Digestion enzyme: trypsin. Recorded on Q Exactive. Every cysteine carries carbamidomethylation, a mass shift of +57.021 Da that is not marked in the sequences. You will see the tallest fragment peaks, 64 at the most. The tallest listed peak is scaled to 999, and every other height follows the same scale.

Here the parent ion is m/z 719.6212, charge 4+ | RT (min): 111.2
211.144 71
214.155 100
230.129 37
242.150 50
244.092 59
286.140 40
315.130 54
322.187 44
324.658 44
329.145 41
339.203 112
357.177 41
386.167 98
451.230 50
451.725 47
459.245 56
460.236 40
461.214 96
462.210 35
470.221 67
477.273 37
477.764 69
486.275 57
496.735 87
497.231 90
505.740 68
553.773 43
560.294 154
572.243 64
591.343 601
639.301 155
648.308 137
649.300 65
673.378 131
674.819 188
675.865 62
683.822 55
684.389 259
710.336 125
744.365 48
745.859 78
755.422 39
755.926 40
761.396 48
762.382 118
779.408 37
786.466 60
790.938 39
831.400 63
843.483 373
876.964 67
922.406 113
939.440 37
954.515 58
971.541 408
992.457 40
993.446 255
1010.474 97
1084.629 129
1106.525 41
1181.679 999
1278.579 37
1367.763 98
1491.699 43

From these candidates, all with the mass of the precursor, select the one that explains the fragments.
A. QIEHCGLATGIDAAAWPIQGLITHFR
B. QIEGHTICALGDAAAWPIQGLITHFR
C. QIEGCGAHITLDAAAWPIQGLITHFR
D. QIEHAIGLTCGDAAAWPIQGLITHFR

B fits best.

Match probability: 0.99
Interpreted peaks:
m/z 1181.679: y10
m/z 591.343: y10++
m/z 971.541: y8
m/z 843.483: y7
m/z 684.389: y11++
m/z 993.446: b9-NH3
m/z 674.819: b13-H2O++
m/z 639.301: b12-H2O++
m/z 560.294: y4
m/z 648.308: b12++
m/z 673.378: y5
m/z 1084.629: y9
m/z 710.336: b14-H2O++
m/z 762.382: b7-NH3
m/z 922.406: b8-NH3
m/z 339.203: int(PIQ)
m/z 214.155: a2
m/z 1367.763: y11
m/z 1010.474: b9
m/z 461.214: b8-H2O++
m/z 497.231: b9-NH3++
m/z 496.735: b9-H2O++
m/z 745.859: b15-H2O++
m/z 211.144: int(PI)
m/z 477.764: y8-NH3++
m/z 505.740: b9++
m/z 876.964: y16++
m/z 470.221: b8++
m/z 649.300: b6-NH3
m/z 675.865: y11-NH3++
m/z 786.466: y6
m/z 244.092: int(GDA)
m/z 954.515: y8-NH3
m/z 486.275: y8++
m/z 459.245: y3
m/z 683.822: b13++
m/z 315.130: int(GDAA)
m/z 242.150: b2
m/z 761.396: b7-H2O
m/z 322.187: y2
m/z 324.658: b6-H2O++
m/z 1491.699: b15-NH3
m/z 553.773: b10-NH3++
m/z 1106.525: b10-NH3
m/z 357.177: int(ALGD)
m/z 329.145: int(DAAA)
m/z 755.926: y13++ M+1
m/z 286.140: int(LGD)
m/z 992.457: b9-H2O
m/z 755.422: y13++
m/z 790.938: y14++
m/z 779.408: b7
m/z 1278.579: b12-NH3
m/z 939.440: b8
m/z 230.129: y3++
m/z 477.273: y8-H2O++